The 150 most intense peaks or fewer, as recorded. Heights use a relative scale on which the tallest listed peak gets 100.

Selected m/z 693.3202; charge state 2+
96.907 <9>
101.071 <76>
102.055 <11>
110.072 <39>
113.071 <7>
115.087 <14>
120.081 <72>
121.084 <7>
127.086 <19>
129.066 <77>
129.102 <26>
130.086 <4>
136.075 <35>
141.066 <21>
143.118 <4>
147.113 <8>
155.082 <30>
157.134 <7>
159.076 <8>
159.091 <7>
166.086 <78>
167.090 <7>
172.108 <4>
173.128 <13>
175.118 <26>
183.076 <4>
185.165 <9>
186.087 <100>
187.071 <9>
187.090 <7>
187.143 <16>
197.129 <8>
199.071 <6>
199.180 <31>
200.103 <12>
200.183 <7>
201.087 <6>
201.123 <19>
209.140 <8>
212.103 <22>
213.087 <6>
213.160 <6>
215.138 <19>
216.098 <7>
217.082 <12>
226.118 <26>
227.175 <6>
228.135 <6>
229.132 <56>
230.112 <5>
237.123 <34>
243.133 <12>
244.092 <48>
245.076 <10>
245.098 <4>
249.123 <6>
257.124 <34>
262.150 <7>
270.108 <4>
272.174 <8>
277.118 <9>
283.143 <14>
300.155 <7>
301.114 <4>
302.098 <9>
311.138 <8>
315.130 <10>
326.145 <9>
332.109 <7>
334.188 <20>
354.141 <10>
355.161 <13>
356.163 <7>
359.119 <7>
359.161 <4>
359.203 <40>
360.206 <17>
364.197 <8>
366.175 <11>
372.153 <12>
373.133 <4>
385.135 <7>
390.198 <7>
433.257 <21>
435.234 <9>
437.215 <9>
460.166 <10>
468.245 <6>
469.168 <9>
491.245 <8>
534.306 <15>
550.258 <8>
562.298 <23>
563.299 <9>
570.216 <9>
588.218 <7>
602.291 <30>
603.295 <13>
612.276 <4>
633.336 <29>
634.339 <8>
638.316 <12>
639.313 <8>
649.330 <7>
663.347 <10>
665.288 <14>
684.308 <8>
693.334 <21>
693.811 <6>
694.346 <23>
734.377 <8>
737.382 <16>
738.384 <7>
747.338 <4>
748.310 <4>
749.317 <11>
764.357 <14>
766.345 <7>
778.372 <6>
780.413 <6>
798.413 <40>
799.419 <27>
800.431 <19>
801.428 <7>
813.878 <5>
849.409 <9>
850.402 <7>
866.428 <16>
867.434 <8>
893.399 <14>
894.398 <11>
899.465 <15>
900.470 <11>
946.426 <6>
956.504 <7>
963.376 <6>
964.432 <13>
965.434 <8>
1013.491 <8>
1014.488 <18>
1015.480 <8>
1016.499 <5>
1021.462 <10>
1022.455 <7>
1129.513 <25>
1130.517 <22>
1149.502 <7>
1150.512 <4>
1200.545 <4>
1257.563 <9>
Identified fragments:
ion	m/z
y1	147.113
y3	390.198
y4	491.245
y5	638.316
y6	737.382
y7	866.428
y8	1013.491
y10	1257.563
b2	129.066
b3	244.092
b4	373.133
b7	748.310
y1-H2O	129.102
y1-NH3	130.086
a2	101.071
a3	216.098
prec-H2O 2+	684.308
int(GDE)	302.098
immonium E	102.055
immonium F	120.081
immonium F 13C	121.084
b3 13C	245.098
y6 13C	738.384
y7 13C	867.434
Potential peptides:
  AGDEFEVFTNEK, strong, 90%
PTMs: none
Formula: C61H88N14O23
Matched intensity: 21%
Measured neutral mass: 1384.626 Da
Specificity: one end was not made by the enzyme
Order taken from the database: A1-G2, N10-E11

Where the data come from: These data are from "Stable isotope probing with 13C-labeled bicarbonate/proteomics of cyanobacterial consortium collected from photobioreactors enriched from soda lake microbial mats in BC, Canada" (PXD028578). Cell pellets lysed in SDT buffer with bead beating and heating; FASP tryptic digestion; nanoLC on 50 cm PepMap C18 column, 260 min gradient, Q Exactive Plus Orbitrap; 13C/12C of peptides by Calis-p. The sample: organism: cyanobacterial consortium (Candidatus Phormidium alkaliphilum with heterotrophic bacteria); material: cell pellet; treatment: 13C-bicarbonate (2% 13C); setting: stirred photobioreactor, 16:8 h light:dark. The peptides result from digestion with trypsin. Fragmented using HCD.